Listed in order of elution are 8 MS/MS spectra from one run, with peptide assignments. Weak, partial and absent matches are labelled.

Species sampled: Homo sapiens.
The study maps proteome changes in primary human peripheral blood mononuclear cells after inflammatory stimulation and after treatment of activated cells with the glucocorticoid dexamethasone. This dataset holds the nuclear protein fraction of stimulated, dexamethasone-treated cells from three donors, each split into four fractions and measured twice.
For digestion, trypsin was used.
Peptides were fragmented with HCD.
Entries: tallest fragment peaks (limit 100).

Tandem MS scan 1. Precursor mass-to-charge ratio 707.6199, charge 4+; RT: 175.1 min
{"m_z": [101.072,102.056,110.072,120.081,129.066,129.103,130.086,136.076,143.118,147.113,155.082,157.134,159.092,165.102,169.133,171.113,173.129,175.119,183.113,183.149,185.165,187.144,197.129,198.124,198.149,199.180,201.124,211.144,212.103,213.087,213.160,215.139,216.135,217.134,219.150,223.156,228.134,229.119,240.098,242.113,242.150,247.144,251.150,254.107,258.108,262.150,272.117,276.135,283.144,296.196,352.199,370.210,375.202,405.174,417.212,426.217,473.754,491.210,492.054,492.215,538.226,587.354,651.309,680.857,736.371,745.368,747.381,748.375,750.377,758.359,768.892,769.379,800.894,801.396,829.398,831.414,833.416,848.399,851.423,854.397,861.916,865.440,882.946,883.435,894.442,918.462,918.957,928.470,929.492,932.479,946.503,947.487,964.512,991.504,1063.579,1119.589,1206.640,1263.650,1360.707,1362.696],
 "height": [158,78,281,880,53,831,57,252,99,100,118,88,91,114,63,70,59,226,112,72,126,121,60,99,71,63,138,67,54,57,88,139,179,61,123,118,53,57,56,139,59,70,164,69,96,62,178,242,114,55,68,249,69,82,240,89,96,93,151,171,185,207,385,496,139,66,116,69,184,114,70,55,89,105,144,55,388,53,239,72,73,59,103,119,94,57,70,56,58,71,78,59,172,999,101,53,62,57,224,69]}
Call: HIGN(+0.98)DIVTIVFQEPGSKPFC(+57.02)PTTIR
Confidence in the match: near certain
Modified residues: deamidation on N4 and carbamidomethylation on C20
Order taken from the database: H1-I2, G3-N4, F11-E13, P21-I24
Explained peaks:
ion	m/z
imm. Q	101.072
imm. E	102.056
imm. H	110.072
imm. F	120.081
internal IG-28	143.118
internal PG	155.082
internal IG	171.113
internal VT-28	173.129
y1	175.119
internal VT-18	183.113
internal IV-28	185.165
internal TI-28	187.144
internal TI-18	197.129
internal SK-18	198.124
internal VT	201.124
b4^2+	212.103
internal IV	213.160
internal TI	215.139
internal SK	216.135
internal VF-28	219.150
a2	223.156
internal DI	229.119
internal QE-18	240.098
internal PGS	242.113
internal VF	247.144
b2	251.150
internal QE	258.108
internal FQ	276.135
internal PGSK	370.210
internal VFQ	375.202
internal FQE	405.174
b8-18^2+	417.212
b8^2+	426.217
b9-18^2+	473.754
b5	538.226
y5	587.354
b6	651.309
y12^2+	680.857
y13-18^2+	736.371
y6	747.381
b7	750.377
y14-17^2+	800.894
y14-17^2+ M+1	801.396
b8-18	833.416
b8	851.423
y15^2+	882.946
y7	894.442
y16^2+	932.479
b9-18	946.503
b9-17	947.487
b9	964.512
y8	991.504
b10	1063.579
y9	1119.589
y10	1206.640
y11	1263.650
y12	1360.707

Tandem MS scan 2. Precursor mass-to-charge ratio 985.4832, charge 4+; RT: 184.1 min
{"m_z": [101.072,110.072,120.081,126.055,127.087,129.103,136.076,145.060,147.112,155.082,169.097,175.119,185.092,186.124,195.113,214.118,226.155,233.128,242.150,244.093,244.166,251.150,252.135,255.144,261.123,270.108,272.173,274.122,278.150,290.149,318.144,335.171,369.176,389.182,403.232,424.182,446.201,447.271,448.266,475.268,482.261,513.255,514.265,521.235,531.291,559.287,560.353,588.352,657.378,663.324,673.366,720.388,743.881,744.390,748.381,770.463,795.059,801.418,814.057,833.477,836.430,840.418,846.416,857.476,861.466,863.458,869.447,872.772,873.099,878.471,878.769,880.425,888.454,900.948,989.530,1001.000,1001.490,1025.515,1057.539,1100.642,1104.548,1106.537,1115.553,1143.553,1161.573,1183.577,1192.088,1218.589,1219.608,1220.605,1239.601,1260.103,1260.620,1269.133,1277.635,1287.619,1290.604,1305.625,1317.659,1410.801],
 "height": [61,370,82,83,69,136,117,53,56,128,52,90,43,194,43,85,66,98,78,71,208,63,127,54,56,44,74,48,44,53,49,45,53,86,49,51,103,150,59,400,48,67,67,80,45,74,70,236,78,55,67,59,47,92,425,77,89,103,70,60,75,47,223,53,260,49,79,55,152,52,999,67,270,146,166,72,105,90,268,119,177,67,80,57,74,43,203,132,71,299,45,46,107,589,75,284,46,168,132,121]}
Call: (-17.03)-QLLHLC(+57.02)LQDGGSPPGPGDLAEERTEFLHSQNSLSPR
Confidence in the match: near certain
Modified residues: cyclisation to pyroglutamate on the N-terminus and carbamidomethylation on C6
Order taken from the database: Q1-H4, G17-D18, A20-E21, R23-L27, N31-S34
Explained peaks:
ion	m/z
imm. Q	101.072
imm. H	110.072
imm. F	120.081
internal PG-28	127.087
internal GS	145.060
internal PG	155.082
y1	175.119
internal SP	185.092
internal PP	195.113
internal LQ	242.150
internal QD	244.093
internal LH	251.150
internal PPG	252.135
y2-17	255.144
internal PGD	270.108
y2	272.173
internal LC(+57.02)	274.122
internal PGPGD	424.182
a4	447.271
b4	475.268
y9^2+	513.255
internal PPGPGD	521.235
a5	560.353
b5	588.352
y6	673.366
a6	720.388
b6	748.381
y21^3+	795.059
y7	801.418
y22^3+	814.057
a7	833.477
y14^2+	836.430
y23^3+	846.416
b7	861.466
y24^3+	878.769
y8	888.454
y15^2+	900.948
b8	989.530
y17^2+	1001.000
y9	1025.515
y18^2+	1057.539
b9	1104.548
y19-17^2+	1106.537
y20^2+	1143.553
b10	1161.573
y21-17^2+	1183.577
y21^2+	1192.088
b11	1218.589
y22^2+	1220.605
y23-18^2+	1260.103
y23-17^2+	1260.620
y23^2+	1269.133
a12	1277.635
b12-18	1287.619
b12	1305.625
y24^2+	1317.659

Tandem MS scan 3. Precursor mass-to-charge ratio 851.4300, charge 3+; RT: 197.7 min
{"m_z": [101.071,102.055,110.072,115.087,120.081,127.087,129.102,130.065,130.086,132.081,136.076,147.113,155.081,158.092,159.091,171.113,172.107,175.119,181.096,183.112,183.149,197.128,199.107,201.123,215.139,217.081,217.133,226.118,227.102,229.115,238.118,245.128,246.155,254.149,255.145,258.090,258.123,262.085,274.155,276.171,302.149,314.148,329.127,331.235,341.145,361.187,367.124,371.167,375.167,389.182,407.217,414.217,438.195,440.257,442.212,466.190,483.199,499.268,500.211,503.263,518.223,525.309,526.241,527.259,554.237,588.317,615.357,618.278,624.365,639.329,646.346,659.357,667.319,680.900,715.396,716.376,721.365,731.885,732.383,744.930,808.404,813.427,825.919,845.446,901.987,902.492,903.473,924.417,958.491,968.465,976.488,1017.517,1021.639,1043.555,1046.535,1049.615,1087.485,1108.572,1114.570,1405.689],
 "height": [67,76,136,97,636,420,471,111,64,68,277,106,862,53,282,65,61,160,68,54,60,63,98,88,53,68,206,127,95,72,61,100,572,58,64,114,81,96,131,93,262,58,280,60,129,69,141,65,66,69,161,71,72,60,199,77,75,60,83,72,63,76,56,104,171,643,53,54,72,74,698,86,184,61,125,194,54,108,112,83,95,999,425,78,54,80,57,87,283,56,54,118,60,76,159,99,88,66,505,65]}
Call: GPFSEISAFKTC(+57.02)LPGFPGAPC(+57.02)AIK
Confidence in the match: near certain
Modified residues: carbamidomethylation on C12 and carbamidomethylation on C21
Order taken from the database: G1-P2, I6-L13, G15-F16, P20-C21, A22-I23
Explained peaks:
ion	m/z
imm. E	102.055
imm. F	120.081
a2	127.087
y1-18	129.102
y1-17	130.086
y1	147.113
b2	155.081
internal PGA	226.118
a3	274.155
b3	302.149
internal APC(+57.02)	329.127
y3	331.235
a4	361.187
b4-18	371.167
internal TC(+57.02)L	375.167
b4	389.182
y8^2+	407.217
internal PC(+57.02)AI	442.212
internal PGAPC(+57.02)	483.199
b5-18	500.211
internal KTC(+57.02)L	503.263
b5	518.223
internal PGFPGA	527.259
internal PGAPC(+57.02)A	554.237
y5	588.317
y6	659.357
y7	716.376
y8	813.427
y10	1017.517
b10-18	1046.535
y11	1114.570

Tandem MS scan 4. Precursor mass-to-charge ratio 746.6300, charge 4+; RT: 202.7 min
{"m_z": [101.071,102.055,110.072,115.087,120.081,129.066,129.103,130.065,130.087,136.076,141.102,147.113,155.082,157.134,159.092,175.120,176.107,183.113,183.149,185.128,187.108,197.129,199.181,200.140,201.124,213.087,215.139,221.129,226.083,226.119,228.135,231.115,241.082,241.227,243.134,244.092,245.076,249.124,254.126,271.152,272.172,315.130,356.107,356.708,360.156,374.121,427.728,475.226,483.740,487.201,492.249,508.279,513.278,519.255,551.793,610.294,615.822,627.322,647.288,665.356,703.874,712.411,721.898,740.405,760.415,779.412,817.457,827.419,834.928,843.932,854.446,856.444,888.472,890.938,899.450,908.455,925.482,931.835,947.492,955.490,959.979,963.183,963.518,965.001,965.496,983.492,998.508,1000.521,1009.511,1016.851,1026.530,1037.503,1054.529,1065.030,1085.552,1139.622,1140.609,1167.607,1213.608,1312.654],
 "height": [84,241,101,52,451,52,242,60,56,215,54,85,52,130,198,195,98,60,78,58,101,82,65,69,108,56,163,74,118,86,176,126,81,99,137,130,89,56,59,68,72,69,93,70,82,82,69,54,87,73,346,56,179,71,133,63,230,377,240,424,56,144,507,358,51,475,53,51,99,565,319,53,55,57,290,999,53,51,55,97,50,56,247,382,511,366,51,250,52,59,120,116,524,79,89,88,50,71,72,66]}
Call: NRLENLNEAIEEDIVQSVLRPTNC(+57.02)R selected as M+1
Confidence in the match: very likely
Modified residues: carbamidomethylation on C24
Order taken from the database: N1-R2, L3-E4, V18-R20, P21-C24
Explained peaks:
ion	m/z
imm. Q	101.071
imm. E	102.055
internal AI-28	157.134
y1	175.120
internal AI	185.128
internal SV	187.108
internal NL-28	200.140
internal LE-28	215.139
internal EN-18	226.083
internal NL	228.135
internal LE	243.134
internal EN	244.092
internal ED	245.076
b2-17	254.126
b2	271.152
internal NEA	315.130
internal EED-18	356.107
internal EED	374.121
b7^2+	427.728
b8-17^2+	483.740
internal IEED	487.201
b8^2+	492.249
y8^2+	508.279
b4	513.278
b9-17^2+	519.255
y9^2+	551.793
b5-17	610.294
y10^2+	615.822
b5	627.322
y5	647.288
y11^2+	665.356
a6	712.411
y12^2+	721.898
b6	740.405
y13^2+	779.412
y14-18^2+	834.928
y14^2+	843.932
b7	854.446
y7-17	899.450
y15^2+	908.455
a8	955.490
y16^2+	965.001
y16^2+ M+1	965.496
b8	983.492
y17^2+	1000.521
a9	1026.530
b9-17	1037.503
b9	1054.529
y18^2+	1065.030
y9-17	1085.552
a10	1139.622
b10	1167.607
y10-17	1213.608

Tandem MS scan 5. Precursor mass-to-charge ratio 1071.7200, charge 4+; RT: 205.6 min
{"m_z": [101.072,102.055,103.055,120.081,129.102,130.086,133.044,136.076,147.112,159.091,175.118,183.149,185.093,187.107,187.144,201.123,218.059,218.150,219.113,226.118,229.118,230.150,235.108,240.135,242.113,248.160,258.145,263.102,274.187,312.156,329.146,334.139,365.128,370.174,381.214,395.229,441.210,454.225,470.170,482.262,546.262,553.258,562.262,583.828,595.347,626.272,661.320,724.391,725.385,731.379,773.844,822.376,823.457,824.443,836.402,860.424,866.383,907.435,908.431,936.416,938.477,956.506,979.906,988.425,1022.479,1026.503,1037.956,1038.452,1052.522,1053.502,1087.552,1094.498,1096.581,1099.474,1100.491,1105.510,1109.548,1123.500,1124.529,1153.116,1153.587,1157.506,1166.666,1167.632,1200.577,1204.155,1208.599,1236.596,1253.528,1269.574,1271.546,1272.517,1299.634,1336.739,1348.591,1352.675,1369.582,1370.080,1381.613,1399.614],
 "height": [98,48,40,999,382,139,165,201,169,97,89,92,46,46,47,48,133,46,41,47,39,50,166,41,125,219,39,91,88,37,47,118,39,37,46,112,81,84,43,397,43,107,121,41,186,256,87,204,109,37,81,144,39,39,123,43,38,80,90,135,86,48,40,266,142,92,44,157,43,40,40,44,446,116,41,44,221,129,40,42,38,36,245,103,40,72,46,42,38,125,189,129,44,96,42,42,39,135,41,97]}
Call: STNSRFENYGDKFAENDVIGC(+57.02)FADFEC(+57.02)GNDVELSFTK selected as M+1
Confidence in the match: likely
Also possible: STNSRFENYGDKFAEN(+0.98)DVIGC(+57.02)FADFEC(+57.02)GNDVELSFTK (long shot)
Explained peaks for the leading candidate:
ion	m/z
imm. E	102.055
imm. F	120.081
y1-18	129.102
y1-17	130.086
imm. C(cam)	133.044
imm. Y	136.076
y1	147.112
internal LS	201.123
internal GC(+57.02)	218.059
internal FA	219.113
internal VE	229.118
y2-18	230.150
internal SF	235.108
y2	248.160
internal DF	263.102
internal NDV	329.146
internal FAD	334.139
internal GC(+57.02)F	365.128
y3	395.229
y4	482.262
b5	546.262
y5	595.347
y6	724.391
b13^2+	773.844
b7	822.376
y7	823.457
y15^2+	866.383
b8	936.416
y8	938.477
b17-17^2+	979.906
b17^2+	988.425
b18^2+	1037.956
b18^2+ M+1	1038.452
y9	1052.522
b19^2+	1094.498
b9	1099.474
y10	1109.548
b11-18	1253.528
y11	1269.574
b11	1271.546
b24^2+	1369.582
b24^2+ M+1	1370.080
b12-18	1381.613
b12	1399.614

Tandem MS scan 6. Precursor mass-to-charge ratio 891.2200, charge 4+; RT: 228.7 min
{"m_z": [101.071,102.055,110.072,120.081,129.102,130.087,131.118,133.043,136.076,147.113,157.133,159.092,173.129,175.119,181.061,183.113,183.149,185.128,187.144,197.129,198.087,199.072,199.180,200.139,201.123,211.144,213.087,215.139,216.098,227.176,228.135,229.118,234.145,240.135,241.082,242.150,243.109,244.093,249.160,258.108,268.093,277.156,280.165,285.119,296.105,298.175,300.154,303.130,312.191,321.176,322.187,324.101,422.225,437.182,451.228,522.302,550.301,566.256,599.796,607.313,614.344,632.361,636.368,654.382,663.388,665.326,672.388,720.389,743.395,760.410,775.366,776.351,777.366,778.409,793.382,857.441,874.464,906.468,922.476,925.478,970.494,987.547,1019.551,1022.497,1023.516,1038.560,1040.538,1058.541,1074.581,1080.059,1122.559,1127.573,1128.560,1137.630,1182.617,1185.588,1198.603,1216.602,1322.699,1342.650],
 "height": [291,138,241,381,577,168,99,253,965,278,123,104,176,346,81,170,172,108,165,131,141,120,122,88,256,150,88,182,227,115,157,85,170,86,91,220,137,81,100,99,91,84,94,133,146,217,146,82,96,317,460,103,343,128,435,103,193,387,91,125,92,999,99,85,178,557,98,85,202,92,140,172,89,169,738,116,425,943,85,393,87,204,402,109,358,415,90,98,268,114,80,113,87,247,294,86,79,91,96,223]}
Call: ALDLHLDFIVGQTEKYSDLLSQSLNQPLTSSK selected as M+1
Confidence in the match: very likely
Modified residues: none
Order taken from the database: A1-L2, L4-H5, G11-Q12, T13-Y16, S17-D18, L20-Q22, N25-Q26, P27-L28
Explained peaks:
ion	m/z
imm. Q	101.071
imm. E	102.055
imm. H	110.072
imm. F	120.081
y1-18	129.102
y1-17	130.087
imm. Y	136.076
y1	147.113
a2	157.133
b2	185.128
y2	234.145
internal SQS-18	285.119
b3	300.154
internal SQS	303.130
internal PLT	312.191
y3	321.176
y4	422.225
a5	522.302
b5	550.301
y6-18	614.344
y6	632.361
b6	663.388
y7-17	743.395
b7	778.409
y8-17	857.441
y8	874.464
b16^2+	922.476
b8	925.478
y9	987.547
b18^2+	1023.516
b9	1038.560
y10	1074.581
b19^2+	1080.059
b10	1137.630
b12	1322.699
Likely also present: LTTLSGVQEESALC(+57.02)YLLQVDEFR [z=3] - y1 175.119, b2 215.139, y2 322.187, y3 451.228, y4 566.256, y5 665.326, b7 672.388, y6 793.382, y7 906.468, y8 1019.551, b10 1058.541, y9 1182.617, b12 1216.602, y10 1342.650

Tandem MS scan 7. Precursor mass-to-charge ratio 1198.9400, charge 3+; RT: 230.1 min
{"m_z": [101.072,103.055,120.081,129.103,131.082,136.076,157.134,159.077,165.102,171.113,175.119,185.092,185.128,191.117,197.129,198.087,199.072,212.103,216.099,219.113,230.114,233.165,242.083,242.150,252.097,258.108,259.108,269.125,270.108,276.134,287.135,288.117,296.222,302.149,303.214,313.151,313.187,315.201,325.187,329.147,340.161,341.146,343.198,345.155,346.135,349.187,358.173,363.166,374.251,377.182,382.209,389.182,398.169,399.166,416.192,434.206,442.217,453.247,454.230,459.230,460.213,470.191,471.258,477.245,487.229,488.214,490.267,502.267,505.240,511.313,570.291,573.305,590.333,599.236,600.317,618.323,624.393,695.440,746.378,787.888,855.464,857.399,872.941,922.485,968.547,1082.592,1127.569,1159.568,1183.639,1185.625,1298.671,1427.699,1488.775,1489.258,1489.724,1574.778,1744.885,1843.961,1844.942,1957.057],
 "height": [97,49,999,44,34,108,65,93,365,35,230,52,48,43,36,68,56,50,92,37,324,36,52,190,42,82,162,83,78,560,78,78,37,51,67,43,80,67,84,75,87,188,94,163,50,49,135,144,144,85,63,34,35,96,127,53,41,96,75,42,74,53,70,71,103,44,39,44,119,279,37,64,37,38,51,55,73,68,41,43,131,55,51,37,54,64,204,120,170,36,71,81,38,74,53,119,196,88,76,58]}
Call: FQSAAIGALQEASEAYLVGLFEDTNLC(+57.02)AIHAKR selected as M+1
Confidence in the match: very likely
Modified residues: carbamidomethylation on C27
Order taken from the database: F1-Q2, G7-A8, L9-Y16, G19-L20
Explained peaks:
ion	m/z
imm. Q	101.072
imm. F	120.081
internal SA-28	131.082
imm. Y	136.076
internal AI-28	157.134
internal SA	159.077
internal IG	171.113
y1	175.119
internal AI	185.128
internal QS-18	198.087
internal SAA-18	212.103
internal QS	216.099
internal SAA	230.114
internal LQ	242.150
internal QE	258.108
b2-17	259.108
internal QSA-18	269.125
internal EAS-18	270.108
b2	276.134
internal QSA	287.135
internal EAS	288.117
y2	303.214
internal ALQ	313.187
internal QEA	329.147
internal SAAI	343.198
b3-18	345.155
b3-17	346.135
internal QSAA	358.173
b3	363.166
y3	374.251
b4-18	416.192
b4	434.206
a5	477.245
b5-18	487.229
b5-17	488.214
b5	505.240
y4	511.313
a6	590.333
b6-18	600.317
b6	618.323
y5	624.393
y6	695.440
b8	746.378
y13^2+	787.888
y7	855.464
y15^2+	872.941
y16^2+	922.485
y8	968.547
y9	1082.592
y10	1183.639
y11	1298.671
y12	1427.699
y27^2+	1488.775
y13	1574.778
y15	1744.885
y16	1843.961
y17	1957.057

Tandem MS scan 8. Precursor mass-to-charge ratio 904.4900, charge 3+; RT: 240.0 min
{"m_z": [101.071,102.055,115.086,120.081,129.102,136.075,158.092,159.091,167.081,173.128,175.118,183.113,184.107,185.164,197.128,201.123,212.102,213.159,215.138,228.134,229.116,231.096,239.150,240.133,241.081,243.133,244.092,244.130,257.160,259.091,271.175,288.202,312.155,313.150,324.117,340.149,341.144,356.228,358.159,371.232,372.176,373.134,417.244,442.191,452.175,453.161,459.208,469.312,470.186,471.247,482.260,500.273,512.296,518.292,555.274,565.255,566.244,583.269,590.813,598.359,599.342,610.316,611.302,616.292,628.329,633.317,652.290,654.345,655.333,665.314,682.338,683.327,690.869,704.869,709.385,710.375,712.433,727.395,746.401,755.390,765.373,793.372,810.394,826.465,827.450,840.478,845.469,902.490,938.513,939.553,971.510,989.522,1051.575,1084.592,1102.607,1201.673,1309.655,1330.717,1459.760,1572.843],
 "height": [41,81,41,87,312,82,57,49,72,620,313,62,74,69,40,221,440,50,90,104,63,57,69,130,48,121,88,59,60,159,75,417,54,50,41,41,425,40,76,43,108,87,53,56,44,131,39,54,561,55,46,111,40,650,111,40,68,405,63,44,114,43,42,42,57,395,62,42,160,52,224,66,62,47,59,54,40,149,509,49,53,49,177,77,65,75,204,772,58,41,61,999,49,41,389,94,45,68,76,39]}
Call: SLPNEEIVQKIEEVLSGVLDTELR selected as M+1
Confidence in the match: very likely
Modified residues: none
Order taken from the database: S1-L2, P3-K10
Explained peaks:
ion	m/z
imm. Q	101.071
imm. E	102.055
y1-17	158.092
a2	173.128
y1	175.118
b2-18	183.113
internal PN-28	184.107
internal IV-28	185.164
b2	201.123
internal PN	212.102
internal IV	213.159
internal EI-28	215.138
internal VQ	228.134
internal EV	229.116
internal TE	231.096
internal EE-18	241.081
internal EI	243.133
internal NE	244.092
internal SGV	244.130
internal QK	257.160
internal EE	259.091
y2-17	271.175
y2	288.202
internal EEV-18	340.149
internal PNE	341.144
internal VQK	356.228
internal EEV	358.159
internal EEI	372.176
internal NEE	373.134
y3	417.244
internal LDTE	459.208
internal IVQK	469.312
internal PNEE	470.186
internal EEIV	471.247
internal KIEE	500.273
y4	518.292
internal PNEEI	583.269
y5-17	616.292
y5	633.317
b6-18	652.290
internal PNEEIV	682.338
b12^2+	690.869
y6	746.401
b13^2+	755.390
b7-18	765.373
y7	845.469
y8	902.490
y9-18	971.510
y9	989.522
y10-18	1084.592
y10	1102.607
y11	1201.673
y12	1330.717
y13	1459.760
y14	1572.843